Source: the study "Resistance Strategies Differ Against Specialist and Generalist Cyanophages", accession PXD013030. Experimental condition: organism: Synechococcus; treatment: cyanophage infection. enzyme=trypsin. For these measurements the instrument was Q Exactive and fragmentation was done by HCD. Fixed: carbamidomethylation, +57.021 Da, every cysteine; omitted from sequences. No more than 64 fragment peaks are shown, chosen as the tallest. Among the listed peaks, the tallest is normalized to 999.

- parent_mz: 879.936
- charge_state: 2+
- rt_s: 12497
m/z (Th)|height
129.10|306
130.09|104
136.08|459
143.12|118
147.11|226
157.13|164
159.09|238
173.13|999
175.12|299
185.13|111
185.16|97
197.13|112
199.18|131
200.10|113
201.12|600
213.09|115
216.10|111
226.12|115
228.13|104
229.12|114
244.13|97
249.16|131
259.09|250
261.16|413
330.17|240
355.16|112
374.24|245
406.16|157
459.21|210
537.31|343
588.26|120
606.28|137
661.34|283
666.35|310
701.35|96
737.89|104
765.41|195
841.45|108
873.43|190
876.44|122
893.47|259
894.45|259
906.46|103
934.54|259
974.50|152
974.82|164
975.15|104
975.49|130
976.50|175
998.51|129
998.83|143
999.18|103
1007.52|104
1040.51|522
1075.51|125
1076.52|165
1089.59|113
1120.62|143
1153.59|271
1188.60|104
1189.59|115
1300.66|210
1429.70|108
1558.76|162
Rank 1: TVEEFIM(+15.99)QVEYLNK
Posterior probability: 99%
Runners-up: none
Chemical formula: C79H123N17O26S
Explained intensity: 62%
Bonds covered: 12 of 13
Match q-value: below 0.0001
Stretches of unproven order: T1-V2
Explained peaks:
m/z 147.11: y1
m/z 261.16: y2
m/z 374.24: y3
m/z 537.31: y4
m/z 666.35: y5
m/z 765.41: y6
m/z 893.47: y7
m/z 1040.51: y8
m/z 1153.59: y9
m/z 1300.66: y10
m/z 1429.70: y11
m/z 1558.76: y12
m/z 201.12: b2
m/z 330.17: b3
m/z 459.21: b4
m/z 606.28: b5
m/z 129.10: y1-H2O
m/z 130.09: y1-NH3
m/z 244.13: y2-NH3
m/z 876.44: y7-NH3
m/z 1089.59: y9-CH4SO
m/z 588.26: b5-H2O
m/z 701.35: b6-H2O
m/z 1075.51: b9-H2O
m/z 173.13: a2
m/z 228.13: int(QV)
m/z 229.12: int(VE)
m/z 259.09: int(EE)
m/z 406.16: int(EEF)
m/z 136.08: imm(Y)
m/z 1076.52: b9-H2O 13C